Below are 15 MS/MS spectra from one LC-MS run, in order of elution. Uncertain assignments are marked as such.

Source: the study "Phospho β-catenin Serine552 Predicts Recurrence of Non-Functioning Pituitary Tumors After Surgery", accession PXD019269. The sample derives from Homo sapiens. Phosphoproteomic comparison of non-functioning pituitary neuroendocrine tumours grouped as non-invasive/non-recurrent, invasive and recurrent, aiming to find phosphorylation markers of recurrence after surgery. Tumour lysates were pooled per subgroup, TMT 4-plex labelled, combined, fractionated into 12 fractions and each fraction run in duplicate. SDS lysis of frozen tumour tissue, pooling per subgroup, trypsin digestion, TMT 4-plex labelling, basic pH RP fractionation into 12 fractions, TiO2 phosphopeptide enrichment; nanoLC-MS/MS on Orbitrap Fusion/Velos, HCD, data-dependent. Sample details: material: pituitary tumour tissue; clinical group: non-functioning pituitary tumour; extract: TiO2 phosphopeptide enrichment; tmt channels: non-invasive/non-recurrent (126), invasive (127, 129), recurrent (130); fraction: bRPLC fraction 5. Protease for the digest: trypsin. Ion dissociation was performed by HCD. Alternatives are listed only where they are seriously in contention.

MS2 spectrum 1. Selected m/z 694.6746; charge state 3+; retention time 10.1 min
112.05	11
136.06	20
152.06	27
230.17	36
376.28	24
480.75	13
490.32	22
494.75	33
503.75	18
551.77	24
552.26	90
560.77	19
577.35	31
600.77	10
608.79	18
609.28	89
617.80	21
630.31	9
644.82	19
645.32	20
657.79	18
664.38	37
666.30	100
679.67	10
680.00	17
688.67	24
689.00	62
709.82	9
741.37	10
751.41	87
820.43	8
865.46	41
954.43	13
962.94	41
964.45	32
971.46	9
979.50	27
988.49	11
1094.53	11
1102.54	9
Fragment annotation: 230.17 = whole tag, 376.28 = y1, 490.32 = y2, 494.75 = b6++, 551.77 = b7++, 577.35 = y3, 600.77 = b8-NH3++, 609.28 = b8++, 657.79 = b9-NH3++, 664.38 = y4, 666.30 = b9++, 688.67 = prec-H2O+++, 689.00 = prec-NH3+++, 709.82 = b10++, 741.37 = b4-NH3, 751.41 = y5, 865.46 = y6, 971.46 = b6-NH3, 988.49 = b6, 1094.53 = y8, 1102.54 = b7
Best candidate: (tmt)-ERENTENN(deam)NSSSNK(tmt), 0.55; else (tmt)-ERENTEN(deam)NNSSSNK(tmt), 0.20; else (tmt)-ERENTENNN(deam)SSSNK(tmt), 0.20
The doubt is over which residue is modified.
From protein: Homeobox protein SIX1 (SIX1, Q15475) | Precursor neutral mass: 2081.002 Da

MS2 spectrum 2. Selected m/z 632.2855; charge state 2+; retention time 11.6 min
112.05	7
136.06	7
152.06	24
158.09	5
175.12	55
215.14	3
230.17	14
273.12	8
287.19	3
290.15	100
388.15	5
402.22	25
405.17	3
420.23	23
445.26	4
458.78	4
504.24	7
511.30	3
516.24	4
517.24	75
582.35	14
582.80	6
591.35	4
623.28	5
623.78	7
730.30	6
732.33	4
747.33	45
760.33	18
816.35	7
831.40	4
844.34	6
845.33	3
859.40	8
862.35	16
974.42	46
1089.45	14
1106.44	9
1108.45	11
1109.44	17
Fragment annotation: 158.09 = y1-NH3, 175.12 = y1, 230.17 = whole tag, 273.12 = y2-NH3, 287.19 = b1, 290.15 = y2, 388.15 = y3-NH3, 402.22 = b2, 405.17 = y3, 504.24 = y4, 517.24 = b3, 623.28 = prec-H2O++, 623.78 = prec-NH3++, 730.30 = y6-NH3, 732.33 = a5, 747.33 = y6, 760.33 = b5, 831.40 = a6, 844.34 = y7-H2O, 845.33 = y7-NH3, 859.40 = b6, 862.35 = y7, 974.42 = b7, 1089.45 = b8
Best candidate: (tmt)-GDN(deam)NEVDDR, 0.99
From protein: Signal peptidase complex catalytic subunit SEC11C (SEC11C, Q9BY50) | Precursor neutral mass: 1262.556 Da

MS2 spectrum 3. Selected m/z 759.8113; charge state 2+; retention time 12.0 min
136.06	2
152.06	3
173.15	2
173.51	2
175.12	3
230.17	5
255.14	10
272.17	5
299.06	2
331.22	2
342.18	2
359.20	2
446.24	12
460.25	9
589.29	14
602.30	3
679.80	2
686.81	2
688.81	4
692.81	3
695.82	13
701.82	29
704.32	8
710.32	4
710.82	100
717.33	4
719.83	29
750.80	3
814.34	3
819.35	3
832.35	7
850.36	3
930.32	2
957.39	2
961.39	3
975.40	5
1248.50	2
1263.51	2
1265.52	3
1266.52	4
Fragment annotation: 175.12 = y1, 230.17 = whole tag, 255.14 = y2-NH3, 272.17 = y2, 331.22 = b1, 342.18 = y3-NH3, 359.20 = y3, 446.24 = b2, 460.25 = y4, 589.29 = y5, 602.30 = b4-H3PO4, 704.32 = y6, 710.82 = prec-H3PO4++, 717.33 = b5-H3PO4, 750.80 = prec-H2O++, 819.35 = y7, 832.35 = b6-H3PO4, 930.32 = b6, 961.39 = b7-H3PO4, 975.40 = y9-H3PO4
Best candidate: (tmt)-TDS(ph)SDDETSPR, 0.50; else (tmt)-TDSS(ph)DDETSPR, 0.45
The doubt is over which residue is modified.
From protein: Adenosylhomocysteinase 3 (AHCYL2, Q96HN2) | Precursor neutral mass: 1517.608 Da

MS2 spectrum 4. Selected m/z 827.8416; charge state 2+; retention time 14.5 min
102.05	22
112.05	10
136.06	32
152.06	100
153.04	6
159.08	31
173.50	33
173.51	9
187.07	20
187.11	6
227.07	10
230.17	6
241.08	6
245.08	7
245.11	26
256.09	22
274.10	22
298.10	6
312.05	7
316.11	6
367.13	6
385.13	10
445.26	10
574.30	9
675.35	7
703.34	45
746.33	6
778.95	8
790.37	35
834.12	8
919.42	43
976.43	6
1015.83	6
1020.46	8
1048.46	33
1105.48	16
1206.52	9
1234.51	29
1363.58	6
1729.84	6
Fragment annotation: 102.05 = Imm-E, 230.17 = whole tag, 245.08 = y2-H2O, 445.26 = a2, 574.30 = a3, 703.34 = b4, 790.37 = b5, 919.42 = b6, 1048.46 = b7
Best candidate: (tmt)-NEETSEESQEDE, 0.60; else none of these, 0.40
Precursor neutral mass: 1653.669 Da

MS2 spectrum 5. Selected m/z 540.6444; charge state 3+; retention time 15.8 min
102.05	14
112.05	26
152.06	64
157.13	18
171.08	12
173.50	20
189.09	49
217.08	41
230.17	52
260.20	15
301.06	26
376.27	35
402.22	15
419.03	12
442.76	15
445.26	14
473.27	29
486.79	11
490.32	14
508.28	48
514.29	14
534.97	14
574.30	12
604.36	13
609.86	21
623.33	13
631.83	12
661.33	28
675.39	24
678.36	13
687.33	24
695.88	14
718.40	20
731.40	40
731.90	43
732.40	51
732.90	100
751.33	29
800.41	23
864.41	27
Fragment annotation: 102.05 = Imm-E, 230.17 = whole tag, 376.27 = y1, 402.22 = b2, 473.27 = b5++, 534.97 = prec-NH3+++, 609.86 = y7++, 675.39 = y4
Best candidate: (tmt)-GDK(tmt)GEP(ox)GEK(tmt), 0.30; else none of these, 0.70
Precursor neutral mass: 1618.911 Da

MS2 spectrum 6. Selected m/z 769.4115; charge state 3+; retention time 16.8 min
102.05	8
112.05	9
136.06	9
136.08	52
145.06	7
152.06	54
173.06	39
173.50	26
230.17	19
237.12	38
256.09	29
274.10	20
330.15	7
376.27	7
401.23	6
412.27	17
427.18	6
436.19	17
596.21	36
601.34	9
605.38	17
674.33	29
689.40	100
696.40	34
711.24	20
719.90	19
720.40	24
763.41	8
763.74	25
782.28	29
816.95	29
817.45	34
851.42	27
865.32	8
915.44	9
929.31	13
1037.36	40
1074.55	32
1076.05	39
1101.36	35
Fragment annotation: 102.05 = Imm-E, 230.17 = whole tag, 256.09 = int. SGE-H2O, 274.10 = int. SGE, 376.27 = y1, 401.23 = b2, 605.38 = y4, 674.33 = b5, 696.40 = y10++, 763.74 = prec-NH3+++, 816.95 = y13++, 817.45 = y13++ isotope, 851.42 = b14++, 915.44 = b8
Best candidate: (tmt)-GNSGEP(ox)GAP(ox)GSK(tmt)GDTGAK(tmt), 0.40; else none of these, 0.60
Precursor neutral mass: 2305.213 Da

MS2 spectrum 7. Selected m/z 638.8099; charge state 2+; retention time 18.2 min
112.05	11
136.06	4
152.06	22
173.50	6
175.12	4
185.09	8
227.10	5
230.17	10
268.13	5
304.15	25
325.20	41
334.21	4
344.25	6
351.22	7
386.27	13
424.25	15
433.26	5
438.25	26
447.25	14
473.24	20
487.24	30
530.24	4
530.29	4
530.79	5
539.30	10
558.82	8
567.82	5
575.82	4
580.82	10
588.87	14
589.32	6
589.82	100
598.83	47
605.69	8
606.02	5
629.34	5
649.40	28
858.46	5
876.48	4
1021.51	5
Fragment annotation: 185.09 = int. PS, 227.10 = int. PE, 230.17 = whole tag, 304.15 = y3, 325.20 = b4-H3PO4++, 386.27 = b1, 438.25 = b6-H3PO4++, 487.24 = b6++, 530.24 = y5, 530.29 = b8-H3PO4++, 530.79 = b8-H3PO4++ isotope, 589.82 = prec-H3PO4++, 649.40 = b4-H3PO4
Best candidate: (tmt)-RPPS(ph)PEPST, 0.95
From protein: Spectrin beta chain, non-erythrocytic 1 (SPTBN1, Q01082) | Precursor neutral mass: 1275.605 Da

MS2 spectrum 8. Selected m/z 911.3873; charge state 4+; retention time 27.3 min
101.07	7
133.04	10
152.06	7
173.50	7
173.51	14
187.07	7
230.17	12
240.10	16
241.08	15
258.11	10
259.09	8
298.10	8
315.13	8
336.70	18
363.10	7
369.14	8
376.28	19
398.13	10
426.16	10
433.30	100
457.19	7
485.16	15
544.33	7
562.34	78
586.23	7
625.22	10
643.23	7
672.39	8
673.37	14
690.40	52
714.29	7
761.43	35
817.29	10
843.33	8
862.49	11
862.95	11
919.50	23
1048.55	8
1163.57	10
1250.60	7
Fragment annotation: 101.07 = Imm-Q, 133.04 = Imm-C(cam), 187.07 = b2, 230.17 = whole tag, 240.10 = int. EQ-H2O, 241.08 = int. EE-H2O, 258.11 = int. EQ, 259.09 = int. EE, 315.13 = int. EQG, 336.70 = y4-H2O++, 363.10 = int. C(cam)SD, 376.28 = y1, 398.13 = b5-H2O, 433.30 = y2, 457.19 = int. PTEE, 485.16 = b6-H2O, 544.33 = y3-H2O, 562.34 = y3, 586.23 = int. PTEEE, 643.23 = b8-H2O, 672.39 = y4-H2O, 673.37 = y4-NH3, 690.40 = y4, 714.29 = int. PTEEEQ, 761.43 = y5, 817.29 = b10-H2O, 862.49 = y6, 919.50 = y7, 1048.55 = y8, 1163.57 = y9, 1250.60 = y10
Best candidate: EGGGDSSASSPTEEEQEQGEIGAC(cam)SDEGTAQEGK(tmt), 0.90
From protein: MARCKS-related protein (MARCKSL1, P49006) | Precursor neutral mass: 3641.520 Da

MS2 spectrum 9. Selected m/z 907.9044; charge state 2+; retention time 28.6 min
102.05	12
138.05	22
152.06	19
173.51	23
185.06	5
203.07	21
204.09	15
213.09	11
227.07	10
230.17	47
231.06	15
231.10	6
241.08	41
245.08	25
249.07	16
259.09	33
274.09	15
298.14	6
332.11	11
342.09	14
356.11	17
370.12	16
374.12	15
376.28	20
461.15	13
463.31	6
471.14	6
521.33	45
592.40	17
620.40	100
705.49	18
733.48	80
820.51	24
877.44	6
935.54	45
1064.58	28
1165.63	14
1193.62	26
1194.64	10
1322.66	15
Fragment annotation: 102.05 = Imm-E, 185.06 = int. SD-H2O, 203.07 = int. SD, 227.07 = int. DE-H2O, 230.17 = whole tag, 231.06 = y2-H2O, 231.10 = int. EE-CO, 241.08 = int. EE-H2O, 245.08 = int. DE, 249.07 = y2, 259.09 = int. EE, 332.11 = int. SDE, 356.11 = int. DEE-H2O, 374.12 = int. DEE, 461.15 = int. SDEE, 521.33 = b2, 592.40 = a3, 620.40 = b3, 705.49 = a4, 733.48 = b4, 820.51 = b5, 935.54 = b6, 1064.58 = b7, 1165.63 = a8, 1193.62 = b8, 1322.66 = b9
Best candidate: K(tmt)YVISDEEEEDDD, 0.98
From protein: RNA polymerase-associated protein LEO1 (LEO1, Q8WVC0) | Precursor neutral mass: 1813.794 Da

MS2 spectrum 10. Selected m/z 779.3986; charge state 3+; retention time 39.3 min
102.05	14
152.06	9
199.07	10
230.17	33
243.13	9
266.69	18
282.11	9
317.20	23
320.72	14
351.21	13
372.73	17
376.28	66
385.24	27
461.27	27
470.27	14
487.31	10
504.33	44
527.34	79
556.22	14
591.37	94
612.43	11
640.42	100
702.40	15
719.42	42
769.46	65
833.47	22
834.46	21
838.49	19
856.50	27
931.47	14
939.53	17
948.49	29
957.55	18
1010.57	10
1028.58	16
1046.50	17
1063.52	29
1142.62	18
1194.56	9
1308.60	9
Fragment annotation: 102.05 = Imm-E, 230.17 = whole tag, 243.13 = int. IE, 317.20 = b1, 351.21 = y4-H2O++, 376.28 = y1, 487.31 = y2-NH3, 504.33 = y2, 527.34 = b3, 591.37 = y3, 612.43 = a4, 640.42 = b4, 702.40 = y4-NH3, 719.42 = y4, 769.46 = b5, 834.46 = y5, 838.49 = b6-H2O, 856.50 = b6, 931.47 = y6-NH3, 939.53 = b7-H2O, 948.49 = y6, 957.55 = b7, 1010.57 = b8-H2O, 1028.58 = b8, 1063.52 = y7, 1142.62 = b9, 1194.56 = y8, 1308.60 = y9
Best candidate: (tmt)-SPLIESTANMDNN(deam)QSQK(tmt), 0.65; else (tmt)-SPLIESTANMDN(deam)NQSQK(tmt), 0.35
The doubt is over which residue is modified.
From protein: Protein phosphatase 1 regulatory subunit 12A (PPP1R12A, O14974) | Precursor neutral mass: 2335.174 Da

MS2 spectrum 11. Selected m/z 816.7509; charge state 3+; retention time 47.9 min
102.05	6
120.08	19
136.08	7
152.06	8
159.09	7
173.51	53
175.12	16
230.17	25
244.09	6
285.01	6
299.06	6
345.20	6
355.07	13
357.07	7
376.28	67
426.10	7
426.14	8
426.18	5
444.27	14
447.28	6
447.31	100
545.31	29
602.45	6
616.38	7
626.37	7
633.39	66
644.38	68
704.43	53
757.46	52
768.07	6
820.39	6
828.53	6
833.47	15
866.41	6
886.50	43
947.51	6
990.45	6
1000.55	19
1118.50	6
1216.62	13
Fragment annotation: 102.05 = Imm-E, 159.09 = Imm-W, 230.17 = whole tag, 244.09 = int. Q(deam)N, 345.20 = b1, 376.28 = y1, 444.27 = b2, 447.31 = y2, 545.31 = b3, 616.38 = a4, 626.37 = b4-H2O, 633.39 = y3, 644.38 = b4, 704.43 = y4, 757.46 = b5, 833.47 = y5, 886.50 = b6, 947.51 = y6, 1000.55 = b7, 1216.62 = b9
Best candidate: (tmt)-DVTVLQ(deam)NTDGNNNEAWAK(tmt), 0.95
From protein: Lactotransferrin (LTF, P02788) | Precursor neutral mass: 2447.231 Da

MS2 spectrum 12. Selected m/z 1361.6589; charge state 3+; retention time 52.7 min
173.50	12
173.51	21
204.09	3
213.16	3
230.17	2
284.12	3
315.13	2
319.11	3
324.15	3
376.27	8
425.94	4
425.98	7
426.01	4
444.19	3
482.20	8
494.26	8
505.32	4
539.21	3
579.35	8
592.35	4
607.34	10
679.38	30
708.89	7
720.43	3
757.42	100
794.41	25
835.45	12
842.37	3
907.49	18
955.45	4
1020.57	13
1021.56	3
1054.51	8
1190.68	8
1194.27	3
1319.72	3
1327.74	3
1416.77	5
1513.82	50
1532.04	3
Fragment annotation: 213.16 = b2, 230.17 = whole tag, 284.12 = int. PEG, 315.13 = int. EGQ, 319.11 = int. C(cam)SA, 324.15 = int. PPE, 376.27 = y1, 444.19 = int. NNNT, 494.26 = int. PPEGL, 505.32 = y2, 592.35 = y3, 607.34 = int. PPEGLL, 679.38 = y4, 708.89 = y11++, 757.42 = y12++, 794.41 = y5, 907.49 = y6, 955.45 = b10, 1020.57 = y7, 1054.51 = b11, 1190.68 = y9, 1319.72 = y10, 1416.77 = y11, 1513.82 = y12
Best candidate: IVEGQGQGADVGPSADEVNNNTC(cam)SAVPPEGLLLDSSEK(tmt), 0.90
From protein: Kinesin-like protein KIF1A (KIF1A, Q12756) | Precursor neutral mass: 4081.955 Da

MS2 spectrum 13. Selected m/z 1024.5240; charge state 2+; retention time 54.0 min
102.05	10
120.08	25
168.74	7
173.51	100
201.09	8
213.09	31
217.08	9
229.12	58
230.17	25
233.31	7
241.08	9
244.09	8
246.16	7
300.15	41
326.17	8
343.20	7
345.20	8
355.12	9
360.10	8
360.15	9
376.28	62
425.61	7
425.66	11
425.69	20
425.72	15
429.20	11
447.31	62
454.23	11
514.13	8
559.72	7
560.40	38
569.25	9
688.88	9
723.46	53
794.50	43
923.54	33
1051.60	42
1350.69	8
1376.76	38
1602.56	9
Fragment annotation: 120.08 = Imm-F, 230.17 = whole tag, 345.20 = b1, 376.28 = y1, 447.31 = y2, 560.40 = y3, 794.50 = y5
Best candidate: (tmt)-DPTFVC(cam)SGC(cam)SFLAK(tmt) picked at isotope +1, 0.75; else none of these, 0.25
Precursor neutral mass: 2047.033 Da (M+1 peak)

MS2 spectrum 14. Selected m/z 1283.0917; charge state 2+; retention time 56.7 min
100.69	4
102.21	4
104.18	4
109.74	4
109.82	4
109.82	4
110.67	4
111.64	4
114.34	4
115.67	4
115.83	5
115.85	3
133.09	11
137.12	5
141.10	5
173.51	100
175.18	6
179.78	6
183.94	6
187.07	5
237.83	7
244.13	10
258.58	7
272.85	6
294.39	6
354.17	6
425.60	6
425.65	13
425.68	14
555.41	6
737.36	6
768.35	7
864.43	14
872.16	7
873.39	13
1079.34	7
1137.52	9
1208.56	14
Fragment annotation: 864.43 = b6, 873.39 = y9, 1137.52 = b9, 1208.56 = b10
Best candidate: (tmt)-GTEFAESADAALQGDPALQDAGDS, 0.60; else none of these, 0.40
Precursor neutral mass: 2564.169 Da

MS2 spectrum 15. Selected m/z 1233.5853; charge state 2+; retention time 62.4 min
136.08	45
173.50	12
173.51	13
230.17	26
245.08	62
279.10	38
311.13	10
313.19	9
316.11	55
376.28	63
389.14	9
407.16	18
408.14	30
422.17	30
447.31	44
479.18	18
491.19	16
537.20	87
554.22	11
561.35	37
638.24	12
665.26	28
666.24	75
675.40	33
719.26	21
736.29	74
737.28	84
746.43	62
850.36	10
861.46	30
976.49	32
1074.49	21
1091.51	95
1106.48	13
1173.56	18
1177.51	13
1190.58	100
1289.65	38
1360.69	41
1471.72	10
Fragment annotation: 230.17 = whole tag, 861.46 = y7, 976.49 = y8, 1074.49 = y9-NH3, 1091.51 = y9, 1471.72 = b11-H2O
Best candidate: (tmt)-SLSLC(cam)SC(cam)HISDDGINRM(ox)VR picked at isotope +1, 0.55; else none of these, 0.45
Precursor neutral mass: 2465.156 Da (M+1 peak)